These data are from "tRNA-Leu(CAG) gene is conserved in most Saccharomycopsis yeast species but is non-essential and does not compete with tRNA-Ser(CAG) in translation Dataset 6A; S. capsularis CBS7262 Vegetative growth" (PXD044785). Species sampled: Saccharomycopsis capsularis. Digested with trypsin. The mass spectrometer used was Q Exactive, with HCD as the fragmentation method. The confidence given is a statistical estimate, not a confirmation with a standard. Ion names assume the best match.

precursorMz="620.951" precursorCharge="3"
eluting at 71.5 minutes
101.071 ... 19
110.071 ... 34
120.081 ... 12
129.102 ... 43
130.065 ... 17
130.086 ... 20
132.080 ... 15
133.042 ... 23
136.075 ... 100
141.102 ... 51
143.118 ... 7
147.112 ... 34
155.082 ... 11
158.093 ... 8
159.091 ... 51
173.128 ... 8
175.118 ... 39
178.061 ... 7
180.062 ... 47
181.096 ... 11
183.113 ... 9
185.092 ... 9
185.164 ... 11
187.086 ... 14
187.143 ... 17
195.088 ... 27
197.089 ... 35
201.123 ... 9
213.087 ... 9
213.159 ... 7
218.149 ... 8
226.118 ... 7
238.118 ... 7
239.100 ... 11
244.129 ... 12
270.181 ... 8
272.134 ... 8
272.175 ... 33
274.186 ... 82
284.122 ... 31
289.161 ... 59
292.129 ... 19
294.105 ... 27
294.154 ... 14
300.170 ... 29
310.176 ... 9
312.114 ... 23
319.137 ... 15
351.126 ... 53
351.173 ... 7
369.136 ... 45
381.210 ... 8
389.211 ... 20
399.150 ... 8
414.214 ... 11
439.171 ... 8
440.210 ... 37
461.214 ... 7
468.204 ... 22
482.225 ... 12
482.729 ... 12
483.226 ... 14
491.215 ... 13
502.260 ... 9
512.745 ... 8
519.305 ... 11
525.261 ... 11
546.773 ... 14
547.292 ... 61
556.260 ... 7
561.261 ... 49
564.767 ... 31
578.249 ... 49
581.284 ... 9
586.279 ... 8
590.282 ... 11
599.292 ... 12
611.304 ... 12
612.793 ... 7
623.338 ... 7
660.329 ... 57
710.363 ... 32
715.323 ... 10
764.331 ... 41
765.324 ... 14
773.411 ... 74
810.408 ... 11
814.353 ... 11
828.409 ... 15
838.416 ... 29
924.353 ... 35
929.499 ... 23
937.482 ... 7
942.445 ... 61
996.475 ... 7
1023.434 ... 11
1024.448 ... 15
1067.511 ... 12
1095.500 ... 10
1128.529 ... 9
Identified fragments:
  101.071 immonium Q
  110.071 immonium H
  133.042 immonium C(cam)
  136.075 immonium Y
  158.093 y(1)-NH3
  159.091 immonium W
  175.118 y(1)
  195.088 b(2)
  272.134 y(2)-NH3
  289.161 y(2)
  294.154 b(3)
  351.173 b(4)
  491.215 y(4)
  547.292 b(6)
  556.260 y(14)^3+
  578.249 y(5)
  710.363 b(7)
  764.331 y(6)
  838.416 b(8)
  924.353 y(7)
  937.482 b(9)
  1023.434 y(8)
Interpretation: GHVGPVYQVC(+57.02)WSSDNR
Chance of being right: 99%
Calculated monoisotopic mass: 1859.8373 Da | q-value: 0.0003 | From protein: Rsa4 protein (DASC09_061660, A0AAV5QWM3) | Neutral mass: 1859.831 Da | Order taken from the database: G1-H2, P5-V6, S13-D14